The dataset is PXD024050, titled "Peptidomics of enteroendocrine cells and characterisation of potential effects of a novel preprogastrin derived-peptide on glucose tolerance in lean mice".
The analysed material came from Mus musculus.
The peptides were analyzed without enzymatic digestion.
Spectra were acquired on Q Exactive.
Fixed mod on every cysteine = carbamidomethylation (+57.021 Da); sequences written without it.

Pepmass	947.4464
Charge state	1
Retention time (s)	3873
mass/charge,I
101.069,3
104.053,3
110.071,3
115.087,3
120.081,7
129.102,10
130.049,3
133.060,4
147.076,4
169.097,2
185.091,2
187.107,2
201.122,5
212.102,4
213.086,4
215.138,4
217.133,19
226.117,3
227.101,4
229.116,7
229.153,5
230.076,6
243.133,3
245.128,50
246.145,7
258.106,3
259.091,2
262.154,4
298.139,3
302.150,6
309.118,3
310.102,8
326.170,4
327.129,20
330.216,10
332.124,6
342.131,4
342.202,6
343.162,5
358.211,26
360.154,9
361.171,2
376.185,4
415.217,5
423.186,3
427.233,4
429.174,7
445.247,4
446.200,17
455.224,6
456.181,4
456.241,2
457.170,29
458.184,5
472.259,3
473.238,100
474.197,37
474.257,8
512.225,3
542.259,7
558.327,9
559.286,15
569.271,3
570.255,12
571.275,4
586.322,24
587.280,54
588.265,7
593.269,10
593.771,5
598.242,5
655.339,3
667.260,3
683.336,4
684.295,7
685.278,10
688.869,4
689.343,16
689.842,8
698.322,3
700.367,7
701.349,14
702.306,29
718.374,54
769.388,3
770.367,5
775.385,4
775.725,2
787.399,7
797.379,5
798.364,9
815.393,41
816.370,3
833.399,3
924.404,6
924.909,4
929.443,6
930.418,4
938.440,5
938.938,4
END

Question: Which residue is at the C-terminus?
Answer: N, that is, asparagine.

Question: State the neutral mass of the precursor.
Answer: Evaluating 1 × (m/z − 1.00728) gives 946.439 Da.

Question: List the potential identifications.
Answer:
1. NDPFIDLN (99%)

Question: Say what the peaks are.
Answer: 133.060 = y1; 246.145 = y2; 361.171 = y3; 474.257 = y4; 718.374 = y6; 833.399 = y7; 230.076 = b2; 327.129 = b3; 474.197 = b4; 587.280 = b5; 702.306 = b6; 815.393 = b7; 343.162 = y3-H2O; 456.241 = y4-H2O; 700.367 = y6-H2O; 701.349 = y6-NH3; 816.370 = y7-NH3; 456.181 = b4-H2O; 457.170 = b4-NH3; 569.271 = b5-H2O; 570.255 = b5-NH3; 684.295 = b6-H2O; 685.278 = b6-NH3; 797.379 = b7-H2O; 798.364 = b7-NH3; 446.200 = a4; 559.286 = a5; 787.399 = a7; 929.443 = prec-H2O; 930.418 = prec-NH3; 185.091 = internal DP-CO; 201.122 = internal ID-CO; 213.086 = internal DP; 217.133 = internal PF-CO; 229.116 = internal ID; 245.128 = internal PF; 342.202 = internal IDL; 358.211 = internal PFI; 360.154 = internal DPF; 376.185 = internal FID; 473.238 = internal DPFI; 586.322 = internal PFIDL; 120.081 = immonium F

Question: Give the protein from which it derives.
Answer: Glyceraldehyde-3-phosphate dehydrogenase (Gapdh, P16858), residues 32 to 39 (other genes whose proteins hold it: 2).